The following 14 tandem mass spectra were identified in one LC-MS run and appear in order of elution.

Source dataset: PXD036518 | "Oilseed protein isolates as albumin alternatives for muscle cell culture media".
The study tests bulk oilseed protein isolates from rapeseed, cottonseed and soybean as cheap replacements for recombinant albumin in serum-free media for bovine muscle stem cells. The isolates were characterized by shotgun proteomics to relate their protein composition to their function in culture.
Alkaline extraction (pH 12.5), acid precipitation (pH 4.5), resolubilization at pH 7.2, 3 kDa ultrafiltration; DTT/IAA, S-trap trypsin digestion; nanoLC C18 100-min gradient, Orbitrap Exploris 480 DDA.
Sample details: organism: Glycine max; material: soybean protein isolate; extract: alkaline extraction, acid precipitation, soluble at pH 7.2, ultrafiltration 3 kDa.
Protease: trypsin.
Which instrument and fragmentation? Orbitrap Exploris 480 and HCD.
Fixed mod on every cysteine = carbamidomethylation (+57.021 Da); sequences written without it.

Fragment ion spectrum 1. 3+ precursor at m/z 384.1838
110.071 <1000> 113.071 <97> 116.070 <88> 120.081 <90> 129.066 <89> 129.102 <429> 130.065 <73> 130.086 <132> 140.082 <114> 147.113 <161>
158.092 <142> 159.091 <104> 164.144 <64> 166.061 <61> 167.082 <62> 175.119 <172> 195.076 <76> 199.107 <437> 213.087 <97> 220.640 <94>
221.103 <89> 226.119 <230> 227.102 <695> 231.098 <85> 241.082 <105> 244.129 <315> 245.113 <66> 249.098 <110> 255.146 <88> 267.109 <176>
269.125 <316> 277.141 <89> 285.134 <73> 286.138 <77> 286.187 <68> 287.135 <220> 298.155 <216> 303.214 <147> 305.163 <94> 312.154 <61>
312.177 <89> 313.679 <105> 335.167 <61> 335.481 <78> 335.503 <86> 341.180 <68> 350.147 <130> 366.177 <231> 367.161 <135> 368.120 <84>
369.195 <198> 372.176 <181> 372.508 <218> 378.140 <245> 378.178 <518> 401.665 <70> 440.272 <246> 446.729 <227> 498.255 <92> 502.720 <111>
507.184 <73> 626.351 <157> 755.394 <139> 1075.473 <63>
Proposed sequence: EEHEWHRK
Confidence: high, 99%
Chemical formula: C50H71N17O15; Theoretical neutral mass: 1149.5316 Da; Backbone bonds with an ion: 6 of 7
What each peak is: 147.113 -> y1+, 303.214 -> y2+, 440.272 -> y3+, 220.640 -> y3++, 626.351 -> y4+, 313.679 -> y4++, 755.394 -> y5+, 446.729 -> y6++, 298.155 -> y6+++, 502.720 -> b7++, 129.102 -> y1-H2O+, 130.086 -> y1-NH3+, 286.187 -> y2-NH3+, 305.163 -> y4-NH3++, 369.195 -> y5-H2O++, 241.082 -> b2-H2O+, 378.140 -> b3-H2O+, 507.184 -> b4-H2O+, 231.098 -> a2+, 378.178 -> p-H2O+++, 110.071 -> imm(H), 159.091 -> imm(W)

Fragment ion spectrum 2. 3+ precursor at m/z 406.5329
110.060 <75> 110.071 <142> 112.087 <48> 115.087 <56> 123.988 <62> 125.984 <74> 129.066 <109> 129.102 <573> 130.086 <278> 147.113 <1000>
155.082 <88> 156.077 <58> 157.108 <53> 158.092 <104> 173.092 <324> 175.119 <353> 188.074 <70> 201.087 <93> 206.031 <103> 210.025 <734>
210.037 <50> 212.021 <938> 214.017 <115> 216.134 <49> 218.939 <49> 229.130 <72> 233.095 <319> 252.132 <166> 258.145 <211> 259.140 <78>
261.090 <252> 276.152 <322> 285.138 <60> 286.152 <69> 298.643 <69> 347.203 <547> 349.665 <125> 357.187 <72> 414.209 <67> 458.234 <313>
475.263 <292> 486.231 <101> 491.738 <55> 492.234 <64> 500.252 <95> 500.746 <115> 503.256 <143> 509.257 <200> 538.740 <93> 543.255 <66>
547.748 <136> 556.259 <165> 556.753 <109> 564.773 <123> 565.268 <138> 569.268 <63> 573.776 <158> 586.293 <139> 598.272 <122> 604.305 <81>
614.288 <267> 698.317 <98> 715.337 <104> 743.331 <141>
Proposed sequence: AEREQEQATR
Confidence: high, 99%
Chemical formula: C47H80N18O20; Theoretical neutral mass: 1216.5796 Da; Backbone bonds with an ion: 8 of 9
What each peak is: 175.119 -> y1+, 347.203 -> y3+, 475.263 -> y4+, 604.305 -> y5+, 509.257 -> y8++, 573.776 -> y9++, 201.087 -> b2+, 357.187 -> b3+, 486.231 -> b4+, 614.288 -> b5+, 743.331 -> b6+, 157.108 -> y1-H2O+, 158.092 -> y1-NH3+, 259.140 -> y2-NH3+, 458.234 -> y4-NH3+, 229.130 -> y4-H2O++, 586.293 -> y5-H2O+, 715.337 -> y6-NH3+, 500.252 -> y8-H2O++, 500.746 -> y8-NH3++, 564.773 -> y9-H2O++, 565.268 -> y9-NH3++, 298.643 -> b5-H2O++, 173.092 -> a2+, 414.209 -> internal-REQ, 543.255 -> internal-EREQ, 112.087 -> imm(R-NH3)

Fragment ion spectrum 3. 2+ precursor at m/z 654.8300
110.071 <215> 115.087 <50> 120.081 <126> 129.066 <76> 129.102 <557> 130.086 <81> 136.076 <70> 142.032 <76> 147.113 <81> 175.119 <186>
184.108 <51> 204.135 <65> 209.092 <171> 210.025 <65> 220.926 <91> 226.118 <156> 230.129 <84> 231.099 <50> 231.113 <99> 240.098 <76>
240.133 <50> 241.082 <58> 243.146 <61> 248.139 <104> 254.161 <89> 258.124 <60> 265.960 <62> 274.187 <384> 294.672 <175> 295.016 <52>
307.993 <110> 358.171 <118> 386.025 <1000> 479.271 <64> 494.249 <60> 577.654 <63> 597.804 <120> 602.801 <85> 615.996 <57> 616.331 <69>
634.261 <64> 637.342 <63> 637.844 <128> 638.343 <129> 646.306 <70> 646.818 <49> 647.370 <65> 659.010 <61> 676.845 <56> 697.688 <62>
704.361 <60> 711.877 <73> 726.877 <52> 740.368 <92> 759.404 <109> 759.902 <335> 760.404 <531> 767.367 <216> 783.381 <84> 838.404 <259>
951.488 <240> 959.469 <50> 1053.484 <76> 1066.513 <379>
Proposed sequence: NKDLASQYDVR
Confidence: high, 99%
Chemical formula: C55H89N17O20; Theoretical neutral mass: 1307.6470 Da; Backbone bonds with an ion: 7 of 10
What each peak is: 175.119 -> y1+, 274.187 -> y2+, 767.367 -> y6+, 838.404 -> y7+, 951.488 -> y8+, 1066.513 -> y9+, 597.804 -> y10++, 243.146 -> b2+, 358.171 -> b3+, 226.118 -> b2-NH3+, 136.076 -> imm(Y)

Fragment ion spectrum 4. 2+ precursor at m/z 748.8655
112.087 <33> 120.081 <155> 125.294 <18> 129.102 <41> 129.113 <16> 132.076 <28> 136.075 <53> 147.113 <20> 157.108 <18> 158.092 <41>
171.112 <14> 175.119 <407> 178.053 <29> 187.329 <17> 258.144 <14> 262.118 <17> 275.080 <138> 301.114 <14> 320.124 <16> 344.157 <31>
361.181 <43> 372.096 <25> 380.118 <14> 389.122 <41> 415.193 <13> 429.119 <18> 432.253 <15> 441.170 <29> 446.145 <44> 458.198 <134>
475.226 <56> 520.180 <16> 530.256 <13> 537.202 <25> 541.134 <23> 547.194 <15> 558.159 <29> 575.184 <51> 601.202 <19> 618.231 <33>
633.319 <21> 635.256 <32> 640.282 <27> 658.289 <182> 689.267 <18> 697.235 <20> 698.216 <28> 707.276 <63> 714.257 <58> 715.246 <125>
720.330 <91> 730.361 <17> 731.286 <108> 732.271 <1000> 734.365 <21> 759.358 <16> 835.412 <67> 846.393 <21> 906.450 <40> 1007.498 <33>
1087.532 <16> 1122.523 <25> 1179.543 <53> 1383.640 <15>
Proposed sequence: LGFGDTATTTQQEK
Confidence: fairly high, 90%
Chemical formula: C63H101N17O25; Theoretical neutral mass: 1495.7155 Da; Backbone bonds with an ion: 10 of 13
What each peak is: 147.113 -> y1+, 633.319 -> y5+, 734.365 -> y6+, 835.412 -> y7+, 906.450 -> y8+, 1007.498 -> y9+, 1122.523 -> y10+, 1179.543 -> y11+, 1383.640 -> y13+, 171.112 -> b2+, 129.102 -> y1-H2O+, 258.144 -> y2-H2O+, 846.393 -> b9-H2O+, 120.081 -> imm(F)

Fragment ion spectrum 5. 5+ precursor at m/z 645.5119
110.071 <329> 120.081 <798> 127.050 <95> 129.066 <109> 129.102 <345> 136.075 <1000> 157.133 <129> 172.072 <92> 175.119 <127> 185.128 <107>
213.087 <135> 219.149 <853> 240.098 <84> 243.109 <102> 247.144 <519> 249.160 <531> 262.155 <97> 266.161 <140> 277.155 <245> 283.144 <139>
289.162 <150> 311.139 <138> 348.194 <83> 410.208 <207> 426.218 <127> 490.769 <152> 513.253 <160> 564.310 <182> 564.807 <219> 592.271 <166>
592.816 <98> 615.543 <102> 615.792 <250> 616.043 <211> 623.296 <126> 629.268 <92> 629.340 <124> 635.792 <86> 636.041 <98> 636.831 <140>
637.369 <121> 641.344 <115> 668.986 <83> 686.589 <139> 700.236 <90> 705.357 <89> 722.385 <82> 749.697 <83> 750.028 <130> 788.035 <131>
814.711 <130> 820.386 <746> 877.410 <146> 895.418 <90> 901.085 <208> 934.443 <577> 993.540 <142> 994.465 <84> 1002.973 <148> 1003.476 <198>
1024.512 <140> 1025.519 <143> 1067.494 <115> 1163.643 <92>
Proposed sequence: VFYLAGNPDIEHPETMQQQQQQKSHGGR
Confidence: high, 99%
Chemical formula: C138H211N43O45S; Theoretical neutral mass: 3222.5265 Da; Backbone bonds with an ion: 17 of 27
What each peak is: 175.119 -> y1+, 289.162 -> y3+, 426.218 -> y4+, 513.253 -> y5+, 641.344 -> y6+, 1025.519 -> y9+, 705.357 -> y12++, 934.443 -> y16++, 623.296 -> y16+++, 1002.973 -> y17++, 668.986 -> y17+++, 1067.494 -> y18++, 749.697 -> y19+++, 788.035 -> y20+++, 820.386 -> y21+++, 877.410 -> y23+++, 901.085 -> y24+++, 247.144 -> b2+, 410.208 -> b3+, 994.465 -> y17-NH3++, 219.149 -> a2+, 129.066 -> internal-AG, 157.133 -> internal-LA-CO, 172.072 -> internal-GN, 185.128 -> internal-LA, 213.087 -> internal-PD, 243.109 -> internal-AGN, 249.160 -> internal-YL-CO, 277.155 -> internal-YL, 283.144 -> internal-FY-CO, 311.139 -> internal-FY, 348.194 -> internal-YLA, 592.271 -> internal-PDIEH, 110.071 -> imm(H), 120.081 -> imm(F), 136.075 -> imm(Y), 750.028 -> y19+++ isotope, 1003.476 -> y17++ isotope

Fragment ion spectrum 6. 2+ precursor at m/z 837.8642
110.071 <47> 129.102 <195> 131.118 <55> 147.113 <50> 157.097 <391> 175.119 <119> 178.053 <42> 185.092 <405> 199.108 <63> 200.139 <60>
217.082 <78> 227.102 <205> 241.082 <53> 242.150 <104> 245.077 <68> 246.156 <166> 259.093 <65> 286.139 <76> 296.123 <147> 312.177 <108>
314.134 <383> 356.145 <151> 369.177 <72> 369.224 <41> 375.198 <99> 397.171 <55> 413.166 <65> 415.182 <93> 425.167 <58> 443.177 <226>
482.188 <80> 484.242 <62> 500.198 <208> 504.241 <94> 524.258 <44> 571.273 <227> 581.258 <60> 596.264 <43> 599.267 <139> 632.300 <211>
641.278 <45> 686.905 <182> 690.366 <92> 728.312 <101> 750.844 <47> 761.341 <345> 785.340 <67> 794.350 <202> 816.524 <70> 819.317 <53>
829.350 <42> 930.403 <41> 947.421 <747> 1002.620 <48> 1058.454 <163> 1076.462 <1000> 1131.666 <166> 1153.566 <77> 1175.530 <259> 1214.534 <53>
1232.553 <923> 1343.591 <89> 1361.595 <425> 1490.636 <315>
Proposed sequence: SPEEGVEWEQEEAR
Confidence: high, 99%
Chemical formula: C70H103N19O29; Theoretical neutral mass: 1673.7169 Da; Backbone bonds with an ion: 13 of 13
What each peak is: 175.119 -> y1+, 246.156 -> y2+, 375.198 -> y3+, 504.241 -> y4+, 632.300 -> y5+, 761.341 -> y6+, 947.421 -> y7+, 1076.462 -> y8+, 1175.530 -> y9+, 1232.553 -> y10+, 1361.595 -> y11+, 1490.636 -> y12+, 794.350 -> y13++, 185.092 -> b2+, 314.134 -> b3+, 443.177 -> b4+, 500.198 -> b5+, 599.267 -> b6+, 728.312 -> b7+, 930.403 -> y7-NH3+, 1058.454 -> y8-H2O+, 1214.534 -> y10-H2O+, 1343.591 -> y11-H2O+, 785.340 -> y13-H2O++, 296.123 -> b3-H2O+, 425.167 -> b4-H2O+, 482.188 -> b5-H2O+, 581.258 -> b6-H2O+, 157.097 -> a2+, 286.139 -> a3+, 415.182 -> a4+, 571.273 -> a6+, 829.350 -> p-NH3++, 199.108 -> internal-PE-CO, 227.102 -> internal-PE, 241.082 -> internal-EE-H2O, 259.093 -> internal-EE, 356.145 -> internal-PEE, 413.166 -> internal-PEEG, 641.278 -> internal-PEEGVE

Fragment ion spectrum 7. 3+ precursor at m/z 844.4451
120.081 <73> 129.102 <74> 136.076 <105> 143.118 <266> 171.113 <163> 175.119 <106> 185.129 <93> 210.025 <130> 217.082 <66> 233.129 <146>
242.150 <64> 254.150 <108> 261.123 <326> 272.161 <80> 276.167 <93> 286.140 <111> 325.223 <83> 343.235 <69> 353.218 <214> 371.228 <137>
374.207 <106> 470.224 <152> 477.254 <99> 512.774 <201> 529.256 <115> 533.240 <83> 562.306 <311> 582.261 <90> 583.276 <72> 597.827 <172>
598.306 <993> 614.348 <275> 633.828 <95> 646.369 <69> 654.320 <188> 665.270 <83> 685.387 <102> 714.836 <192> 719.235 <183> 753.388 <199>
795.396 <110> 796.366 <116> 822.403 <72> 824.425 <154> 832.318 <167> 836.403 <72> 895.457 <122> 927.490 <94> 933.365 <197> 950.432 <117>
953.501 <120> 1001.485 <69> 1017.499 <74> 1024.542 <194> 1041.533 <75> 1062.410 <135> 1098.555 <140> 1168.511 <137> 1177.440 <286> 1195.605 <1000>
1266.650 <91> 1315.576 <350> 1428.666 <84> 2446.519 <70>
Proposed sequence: LASVPSGGGGAVAVAAAPGGGGGGAAPAAEVK
Confidence: fairly high, 90%
Chemical formula: C108H179N33O37; Theoretical neutral mass: 2530.3140 Da; Backbone bonds with an ion: 12 of 31
What each peak is: 614.348 -> y6+, 685.387 -> y7+, 927.490 -> y11+, 1041.533 -> y13+, 1098.555 -> y14+, 1195.605 -> y15+, 598.306 -> y15++, 1266.650 -> y16+, 633.828 -> y16++, 185.129 -> b2+, 272.161 -> b3+, 371.228 -> b4+, 953.501 -> b12+, 1024.542 -> b13+, 129.102 -> y1-H2O+, 254.150 -> b3-H2O+, 353.218 -> b4-H2O+, 343.235 -> a4+, 242.150 -> internal-AVA

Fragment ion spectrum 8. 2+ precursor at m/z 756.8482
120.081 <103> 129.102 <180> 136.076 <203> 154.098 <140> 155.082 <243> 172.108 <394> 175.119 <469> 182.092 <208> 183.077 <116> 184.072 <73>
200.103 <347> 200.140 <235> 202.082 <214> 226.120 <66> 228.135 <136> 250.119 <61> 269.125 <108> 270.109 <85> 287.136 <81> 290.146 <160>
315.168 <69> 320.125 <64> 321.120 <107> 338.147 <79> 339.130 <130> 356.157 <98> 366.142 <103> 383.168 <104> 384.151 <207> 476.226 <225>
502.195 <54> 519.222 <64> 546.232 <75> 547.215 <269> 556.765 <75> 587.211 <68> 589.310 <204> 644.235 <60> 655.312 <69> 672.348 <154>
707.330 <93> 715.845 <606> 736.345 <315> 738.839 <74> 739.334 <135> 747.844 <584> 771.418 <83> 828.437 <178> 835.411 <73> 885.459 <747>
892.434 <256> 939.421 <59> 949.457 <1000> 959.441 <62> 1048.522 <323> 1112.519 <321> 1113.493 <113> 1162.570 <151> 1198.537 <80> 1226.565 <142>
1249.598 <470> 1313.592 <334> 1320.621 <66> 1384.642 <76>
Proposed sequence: QASNYGGVM[Oxidation]LWDR
Confidence: high, 99%
Chemical formula: C65H97N19O21S; Theoretical neutral mass: 1511.6827 Da; Backbone bonds with an ion: 12 of 12
What each peak is: 175.119 -> y1+, 290.146 -> y2+, 476.226 -> y3+, 589.310 -> y4+, 736.345 -> y5+, 835.411 -> y6+, 892.434 -> y7+, 949.457 -> y8+, 1112.519 -> y9+, 556.765 -> y9++, 1226.565 -> y10+, 1313.592 -> y11+, 1384.642 -> y12+, 200.103 -> b2+, 287.136 -> b3+, 672.348 -> y5-CH4SO+, 771.418 -> y6-CH4SO+, 828.437 -> y7-CH4SO+, 885.459 -> y8-CH4SO+, 1048.522 -> y9-CH4SO+, 1162.570 -> y10-CH4SO+, 1249.598 -> y11-CH4SO+, 182.092 -> b2-H2O+, 183.077 -> b2-NH3+, 269.125 -> b3-H2O+, 270.109 -> b3-NH3+, 383.168 -> b4-H2O+, 384.151 -> b4-NH3+, 546.232 -> b5-H2O+, 547.215 -> b5-NH3+, 172.108 -> a2+, 747.844 -> p-H2O++, 184.072 -> internal-SN-H2O, 202.082 -> internal-SN, 136.076 -> imm(Y)

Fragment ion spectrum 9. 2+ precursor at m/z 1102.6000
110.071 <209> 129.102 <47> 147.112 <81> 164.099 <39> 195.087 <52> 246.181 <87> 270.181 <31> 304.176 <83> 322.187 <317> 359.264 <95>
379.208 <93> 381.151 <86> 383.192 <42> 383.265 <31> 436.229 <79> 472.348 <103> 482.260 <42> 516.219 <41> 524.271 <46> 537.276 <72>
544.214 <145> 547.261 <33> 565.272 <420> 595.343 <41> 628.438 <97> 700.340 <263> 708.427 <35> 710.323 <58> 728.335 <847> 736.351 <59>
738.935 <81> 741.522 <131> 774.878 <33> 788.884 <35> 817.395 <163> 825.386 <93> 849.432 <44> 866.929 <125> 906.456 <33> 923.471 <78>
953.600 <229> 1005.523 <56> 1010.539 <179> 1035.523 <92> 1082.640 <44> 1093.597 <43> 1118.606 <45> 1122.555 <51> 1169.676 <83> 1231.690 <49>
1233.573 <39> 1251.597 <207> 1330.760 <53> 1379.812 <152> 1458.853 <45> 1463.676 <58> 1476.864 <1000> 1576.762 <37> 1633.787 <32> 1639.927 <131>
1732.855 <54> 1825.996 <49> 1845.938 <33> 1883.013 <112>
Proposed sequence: ALHGGEYPPLSEPDIGVLLVK
Confidence: high, 99%
Chemical formula: C102H162N24O30; Theoretical neutral mass: 2203.1889 Da; Backbone bonds with an ion: 17 of 20
What each peak is: 147.112 -> y1+, 246.181 -> y2+, 359.264 -> y3+, 472.348 -> y4+, 628.438 -> y6+, 741.522 -> y7+, 953.600 -> y9+, 1082.640 -> y10+, 1169.676 -> y11+, 1379.812 -> y13+, 1476.864 -> y14+, 738.935 -> y14++, 1639.927 -> y15+, 1825.996 -> y17+, 1883.013 -> y18+, 1010.539 -> y19++, 322.187 -> b3+, 379.208 -> b4+, 436.229 -> b5+, 565.272 -> b6+, 728.335 -> b7+, 825.386 -> b8+, 1035.523 -> b10+, 1122.555 -> b11+, 1251.597 -> b12+, 1463.676 -> b14+, 1576.762 -> b15+, 788.884 -> b15++, 1633.787 -> b16+, 817.395 -> b16++, 1732.855 -> b17+, 866.929 -> b17++, 1845.938 -> b18+, 923.471 -> b18++, 129.102 -> y1-H2O+, 1458.853 -> y14-H2O+, 304.176 -> b3-H2O+, 547.261 -> b6-H2O+, 710.323 -> b7-H2O+, 537.276 -> a6+, 700.340 -> a7+, 1093.597 -> p-H2O++, 195.087 -> internal-HG, 270.181 -> internal-IGV, 381.151 -> internal-HGGE, 383.192 -> internal-PDIG, 383.265 -> internal-IGVL, 482.260 -> internal-PDIGV, 524.271 -> internal-PPLSE, 595.343 -> internal-PDIGVL, 110.071 -> imm(H)

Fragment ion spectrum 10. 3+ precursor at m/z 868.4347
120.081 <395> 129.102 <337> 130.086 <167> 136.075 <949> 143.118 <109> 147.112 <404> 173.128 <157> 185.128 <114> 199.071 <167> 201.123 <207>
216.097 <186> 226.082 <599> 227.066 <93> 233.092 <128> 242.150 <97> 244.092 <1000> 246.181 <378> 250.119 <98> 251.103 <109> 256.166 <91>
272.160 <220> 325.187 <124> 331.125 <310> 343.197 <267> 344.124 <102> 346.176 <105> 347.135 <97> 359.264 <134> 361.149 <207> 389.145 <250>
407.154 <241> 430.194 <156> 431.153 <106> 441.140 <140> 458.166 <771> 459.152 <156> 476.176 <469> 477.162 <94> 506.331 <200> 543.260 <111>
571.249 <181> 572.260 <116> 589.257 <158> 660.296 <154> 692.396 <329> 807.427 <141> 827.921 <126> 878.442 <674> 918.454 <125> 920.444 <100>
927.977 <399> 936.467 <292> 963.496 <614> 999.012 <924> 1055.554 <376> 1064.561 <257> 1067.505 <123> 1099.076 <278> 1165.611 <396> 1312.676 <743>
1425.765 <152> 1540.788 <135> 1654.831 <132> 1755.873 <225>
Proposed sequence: ENYSLAAVTNDIFTKEDGEFLVK
Confidence: high, 99%
Chemical formula: C117H179N27O40; Theoretical neutral mass: 2602.2803 Da; Backbone bonds with an ion: 20 of 22
What each peak is: 147.112 -> y1+, 246.181 -> y2+, 359.264 -> y3+, 506.331 -> y4+, 692.396 -> y6+, 807.427 -> y7+, 936.467 -> y8+, 1064.561 -> y9+, 1165.611 -> y10+, 1312.676 -> y11+, 1425.765 -> y12+, 1540.788 -> y13+, 1654.831 -> y14+, 827.921 -> y14++, 1755.873 -> y15+, 878.442 -> y15++, 927.977 -> y16++, 963.496 -> y17++, 999.012 -> y18++, 1055.554 -> y19++, 1099.076 -> y20++, 244.092 -> b2+, 407.154 -> b3+, 129.102 -> y1-H2O+, 130.086 -> y1-NH3+, 918.454 -> y8-H2O+, 226.082 -> b2-H2O+, 227.066 -> b2-NH3+, 389.145 -> b3-H2O+, 476.176 -> b4-H2O+, 477.162 -> b4-NH3+, 589.257 -> b5-H2O+, 660.296 -> b6-H2O+, 216.097 -> a2+, 173.128 -> internal-SL-CO, 185.128 -> internal-LA, 201.123 -> internal-SL, 233.092 -> internal-YS-H2O, 242.150 -> internal-AAV, 251.103 -> internal-YS, 256.166 -> internal-LAA, 272.160 -> internal-SLA, 331.125 -> internal-TND, 343.197 -> internal-SLAA, 430.194 -> internal-VTND, 120.081 -> imm(F), 136.075 -> imm(Y)

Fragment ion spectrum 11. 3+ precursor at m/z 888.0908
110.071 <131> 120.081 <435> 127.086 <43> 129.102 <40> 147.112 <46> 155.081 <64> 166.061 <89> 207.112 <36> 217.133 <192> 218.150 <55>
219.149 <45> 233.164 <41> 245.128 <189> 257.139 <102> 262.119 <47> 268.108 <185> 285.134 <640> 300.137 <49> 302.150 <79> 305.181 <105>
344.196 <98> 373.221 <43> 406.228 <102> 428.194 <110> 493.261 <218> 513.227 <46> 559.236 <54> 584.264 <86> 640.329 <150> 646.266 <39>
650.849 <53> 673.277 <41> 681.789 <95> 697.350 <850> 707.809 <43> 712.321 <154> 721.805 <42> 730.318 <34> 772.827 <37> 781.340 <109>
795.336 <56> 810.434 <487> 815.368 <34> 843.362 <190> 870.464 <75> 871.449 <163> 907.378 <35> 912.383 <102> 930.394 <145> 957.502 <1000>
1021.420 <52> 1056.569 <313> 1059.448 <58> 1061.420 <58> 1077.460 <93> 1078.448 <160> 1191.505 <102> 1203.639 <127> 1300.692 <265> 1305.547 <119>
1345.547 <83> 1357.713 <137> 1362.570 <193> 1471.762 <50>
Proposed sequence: FHPMAQMSFNNGPFVFLGFSTSAK
Confidence: high, 99%
Chemical formula: C124H176N30O32S2; Theoretical neutral mass: 2661.2508 Da; Backbone bonds with an ion: 21 of 23
What each peak is: 147.112 -> y1+, 218.150 -> y2+, 305.181 -> y3+, 406.228 -> y4+, 493.261 -> y5+, 640.329 -> y6+, 697.350 -> y7+, 810.434 -> y8+, 957.502 -> y9+, 1056.569 -> y10+, 1203.639 -> y11+, 1300.692 -> y12+, 650.849 -> y12++, 1357.713 -> y13+, 1471.762 -> y14+, 285.134 -> b2+, 513.227 -> b4+, 584.264 -> b5+, 712.321 -> b6+, 843.362 -> b7+, 930.394 -> b8+, 1077.460 -> b9+, 1191.505 -> b10+, 1305.547 -> b11+, 1362.570 -> b12+, 681.789 -> b12++, 730.318 -> b13++, 129.102 -> y1-H2O+, 912.383 -> b8-H2O+, 1059.448 -> b9-H2O+, 1345.547 -> b12-NH3+, 673.277 -> b12-NH3++, 721.805 -> b13-NH3++, 795.336 -> b14-NH3++, 257.139 -> a2+, 815.368 -> a7+, 127.086 -> internal-GP-CO, 155.081 -> internal-GP, 217.133 -> internal-PF-CO, 245.128 -> internal-PF, 262.119 -> internal-FN, 300.137 -> internal-PMA, 302.150 -> internal-GPF, 344.196 -> internal-PFV, 428.194 -> internal-PMAQ, 559.236 -> internal-PMAQM, 646.266 -> internal-PMAQMS, 110.071 -> imm(H), 120.081 -> imm(F)

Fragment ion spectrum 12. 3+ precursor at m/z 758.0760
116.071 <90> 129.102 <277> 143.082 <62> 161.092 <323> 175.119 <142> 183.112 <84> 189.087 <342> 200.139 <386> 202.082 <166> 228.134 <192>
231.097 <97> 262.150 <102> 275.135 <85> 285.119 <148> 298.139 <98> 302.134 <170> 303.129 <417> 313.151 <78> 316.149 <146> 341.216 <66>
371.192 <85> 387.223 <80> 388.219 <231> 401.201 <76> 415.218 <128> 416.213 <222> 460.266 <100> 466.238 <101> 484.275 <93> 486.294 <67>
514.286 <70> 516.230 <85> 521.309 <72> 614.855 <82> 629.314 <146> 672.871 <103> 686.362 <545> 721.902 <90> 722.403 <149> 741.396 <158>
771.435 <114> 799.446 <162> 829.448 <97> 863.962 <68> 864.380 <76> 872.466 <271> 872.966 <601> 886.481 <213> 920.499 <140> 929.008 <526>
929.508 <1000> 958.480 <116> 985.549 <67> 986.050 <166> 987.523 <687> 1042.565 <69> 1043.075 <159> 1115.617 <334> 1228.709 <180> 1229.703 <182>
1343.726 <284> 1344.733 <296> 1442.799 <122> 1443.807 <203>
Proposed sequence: TSNILSDVVDLKTSLPEWVR
Confidence: high, 99%
Chemical formula: C101H166N26O33; Theoretical neutral mass: 2271.2111 Da; Backbone bonds with an ion: 15 of 19
What each peak is: 175.119 -> y1+, 460.266 -> y3+, 686.362 -> y5+, 799.446 -> y6+, 886.481 -> y7+, 987.523 -> y8+, 1115.617 -> y9+, 1228.709 -> y10+, 614.855 -> y10++, 1343.726 -> y11+, 1442.799 -> y12+, 721.902 -> y12++, 771.435 -> y13++, 872.466 -> y15++, 929.008 -> y16++, 985.549 -> y17++, 1042.565 -> y18++, 189.087 -> b2+, 303.129 -> b3+, 416.213 -> b4+, 920.499 -> y16-NH3++, 285.119 -> b3-H2O+, 161.092 -> a2+, 275.135 -> a3+, 388.219 -> a4+, 200.139 -> internal-NI-CO, 202.082 -> internal-SN, 228.134 -> internal-NI, 298.139 -> internal-LSD-H2O, 302.134 -> internal-SDV, 316.149 -> internal-LSD, 341.216 -> internal-NIL, 401.201 -> internal-SDVV, 415.218 -> internal-LSDV, 722.403 -> y12++ isotope, 929.508 -> y16++ isotope, 1043.075 -> y18++ isotope, 1229.703 -> y10+ isotope, 1344.733 -> y11+ isotope, 1443.807 -> y12+ isotope

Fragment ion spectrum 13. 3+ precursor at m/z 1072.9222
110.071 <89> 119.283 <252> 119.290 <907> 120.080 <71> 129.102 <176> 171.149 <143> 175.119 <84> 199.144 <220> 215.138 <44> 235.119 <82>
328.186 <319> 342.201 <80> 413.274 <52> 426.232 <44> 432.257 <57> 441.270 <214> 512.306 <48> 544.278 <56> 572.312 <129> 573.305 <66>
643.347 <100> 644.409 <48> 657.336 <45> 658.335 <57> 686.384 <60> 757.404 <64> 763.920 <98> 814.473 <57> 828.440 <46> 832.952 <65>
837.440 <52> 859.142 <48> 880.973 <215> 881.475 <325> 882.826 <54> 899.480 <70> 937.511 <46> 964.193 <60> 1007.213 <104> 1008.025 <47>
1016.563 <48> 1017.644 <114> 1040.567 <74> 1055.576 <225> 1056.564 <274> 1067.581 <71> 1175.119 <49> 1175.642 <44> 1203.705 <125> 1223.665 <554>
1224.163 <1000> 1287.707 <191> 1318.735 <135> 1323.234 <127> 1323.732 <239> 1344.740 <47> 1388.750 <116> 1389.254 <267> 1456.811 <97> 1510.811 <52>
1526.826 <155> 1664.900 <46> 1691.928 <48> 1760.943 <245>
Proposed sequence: VVELMAKPNTLFLPHHADADFLLLVLSGR
Confidence: high, 99%
Chemical formula: C149H238N38O39S; Theoretical neutral mass: 3215.7529 Da; Backbone bonds with an ion: 15 of 28
What each peak is: 175.119 -> y1+, 432.257 -> y4+, 644.409 -> y6+, 1017.644 -> y9+, 1203.705 -> y11+, 1318.735 -> y12+, 1526.826 -> y14+, 763.920 -> y14++, 1760.943 -> y16+, 880.973 -> y16++, 937.511 -> y17++, 1223.665 -> y22++, 1287.707 -> y23++, 1323.234 -> y24++, 1388.750 -> y25++, 199.144 -> b2+, 328.186 -> b3+, 441.270 -> b4+, 572.312 -> b5+, 643.347 -> b6+, 1456.811 -> b13+, 686.384 -> y13-H2O++, 171.149 -> a2+, 413.274 -> a4+, 215.138 -> internal-TL, 235.119 -> internal-PH, 342.201 -> internal-VEL, 426.232 -> internal-PNTL, 573.305 -> internal-PNTLF, 110.071 -> imm(H), 120.080 -> imm(F), 881.475 -> y16++ isotope, 1224.163 -> y22++ isotope, 1323.732 -> y24++ isotope, 1389.254 -> y25++ isotope

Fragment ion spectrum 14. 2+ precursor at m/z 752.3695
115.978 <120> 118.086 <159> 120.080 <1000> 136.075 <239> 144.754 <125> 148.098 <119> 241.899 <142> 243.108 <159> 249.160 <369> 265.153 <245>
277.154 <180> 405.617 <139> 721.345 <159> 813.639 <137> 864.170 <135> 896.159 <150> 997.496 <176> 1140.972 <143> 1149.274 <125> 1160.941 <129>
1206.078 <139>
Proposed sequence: YITVDEYLNQFV
Confidence: fairly high, 90%
Chemical formula: C71H102N14O22; Theoretical neutral mass: 1502.7293 Da; Backbone bonds with an ion: 5 of 11
What each peak is: 118.086 -> y1+, 265.153 -> y2+, 277.154 -> b2+, 721.345 -> b6+, 997.496 -> b8+, 249.160 -> a2+, 243.108 -> internal-NQ, 120.080 -> imm(F), 136.075 -> imm(Y)